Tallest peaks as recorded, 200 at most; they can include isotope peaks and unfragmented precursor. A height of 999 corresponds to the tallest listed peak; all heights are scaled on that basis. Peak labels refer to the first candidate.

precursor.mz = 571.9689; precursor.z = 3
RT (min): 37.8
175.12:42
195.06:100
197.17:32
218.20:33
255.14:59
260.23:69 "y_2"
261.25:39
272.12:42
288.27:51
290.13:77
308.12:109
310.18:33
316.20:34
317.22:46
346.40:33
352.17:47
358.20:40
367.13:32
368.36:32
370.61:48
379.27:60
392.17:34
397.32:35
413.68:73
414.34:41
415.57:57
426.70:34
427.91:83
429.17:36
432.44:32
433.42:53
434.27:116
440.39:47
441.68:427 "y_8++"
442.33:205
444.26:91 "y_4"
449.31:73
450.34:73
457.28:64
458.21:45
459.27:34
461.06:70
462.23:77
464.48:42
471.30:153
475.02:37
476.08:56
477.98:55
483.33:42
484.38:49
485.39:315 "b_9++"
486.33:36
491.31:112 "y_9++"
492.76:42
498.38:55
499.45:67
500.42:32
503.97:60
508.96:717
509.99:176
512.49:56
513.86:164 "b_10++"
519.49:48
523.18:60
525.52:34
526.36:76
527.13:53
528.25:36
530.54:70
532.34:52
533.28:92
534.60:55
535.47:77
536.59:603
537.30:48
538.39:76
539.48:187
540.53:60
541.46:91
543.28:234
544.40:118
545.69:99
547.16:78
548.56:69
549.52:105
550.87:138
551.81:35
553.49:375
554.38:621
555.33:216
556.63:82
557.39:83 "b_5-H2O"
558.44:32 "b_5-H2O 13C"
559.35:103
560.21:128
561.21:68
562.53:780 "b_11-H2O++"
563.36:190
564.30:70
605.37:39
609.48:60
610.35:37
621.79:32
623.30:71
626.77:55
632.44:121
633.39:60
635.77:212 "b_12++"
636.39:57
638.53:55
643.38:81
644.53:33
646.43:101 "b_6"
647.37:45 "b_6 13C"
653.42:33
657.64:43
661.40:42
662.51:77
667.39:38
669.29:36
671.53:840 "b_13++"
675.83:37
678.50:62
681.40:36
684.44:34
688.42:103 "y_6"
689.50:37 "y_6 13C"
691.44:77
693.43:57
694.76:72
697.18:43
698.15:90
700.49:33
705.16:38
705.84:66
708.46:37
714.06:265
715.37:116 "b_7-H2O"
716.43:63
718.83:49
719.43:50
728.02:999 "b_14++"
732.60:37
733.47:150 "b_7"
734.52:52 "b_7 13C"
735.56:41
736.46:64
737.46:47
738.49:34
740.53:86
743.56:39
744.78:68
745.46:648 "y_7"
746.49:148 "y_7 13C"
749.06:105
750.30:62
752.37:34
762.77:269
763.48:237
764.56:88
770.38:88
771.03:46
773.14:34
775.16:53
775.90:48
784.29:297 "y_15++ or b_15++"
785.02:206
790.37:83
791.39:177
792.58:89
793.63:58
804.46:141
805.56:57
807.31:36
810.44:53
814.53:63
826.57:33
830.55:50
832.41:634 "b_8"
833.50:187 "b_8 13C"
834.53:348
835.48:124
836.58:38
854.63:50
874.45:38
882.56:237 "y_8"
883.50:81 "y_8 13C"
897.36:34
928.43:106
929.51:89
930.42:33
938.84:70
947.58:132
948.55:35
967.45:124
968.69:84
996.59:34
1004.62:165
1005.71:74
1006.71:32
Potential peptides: {"FREAAASVHGDEALIK": "near certain"}
Elemental formula: C75H120N22O24
Precursor mass error: +0.2 ppm
Protein: Peptidase M20 domain-containing protein 2 (NWMN_2037, A0A0H3KI11)
Protein's organism: Staphylococcus aureus
Order not fixed by the main ion series: F1-A6, D11-E12, I15-K16

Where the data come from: Material from Staphylococcus aureus subsp. aureus str. Newman was analysed. Experimental condition: strain: Newman; material: cells; medium: chemically defined medium without methionine; treatment: methionine addition after methionine deprivation; dose: 10 mM methionine; time: 240 min after methionine addition; method: Orbitrap Elite, label-free. Protease: trypsin. Fragmentation mode: CID. Fragments were measured at unit resolution, so match them within 0.5 m/z.